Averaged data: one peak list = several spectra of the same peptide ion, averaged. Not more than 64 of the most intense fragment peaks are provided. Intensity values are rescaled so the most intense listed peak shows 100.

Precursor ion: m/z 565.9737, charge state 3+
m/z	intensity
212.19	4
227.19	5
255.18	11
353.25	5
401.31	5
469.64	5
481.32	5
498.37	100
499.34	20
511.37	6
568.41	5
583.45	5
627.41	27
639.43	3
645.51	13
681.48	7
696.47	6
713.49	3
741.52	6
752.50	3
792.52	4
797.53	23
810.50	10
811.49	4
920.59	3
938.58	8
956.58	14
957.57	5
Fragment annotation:
y4 498.37
y5 627.41
y7 797.53
y4+i 499.34
b10 956.58
y13-H2O²⁺ 645.51
y2-NH3 255.18
b10-H2O or y9-NH3 938.58
b7 741.52
b10+i 957.57
y4-NH3 481.32
b5 583.45
y3 401.31
b15-H2O²⁺ 752.50
b13-H2O²⁺ 639.43
Leading candidate: LFKPPASGTGLEPEPR - fairly high
Modified residues: none | Elemental formula: C77H122N20O23 | Share of listed intensity explained: 79% | Cleavages seen: 7 of 15 | Order not fixed by the main ion series: L1-P5, A6-S7, G8-T9, E14-R16

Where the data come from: Source organism: Zea mays. How were the ions fragmented? By HCD. Fragment m/z values are accurate only to about 0.5.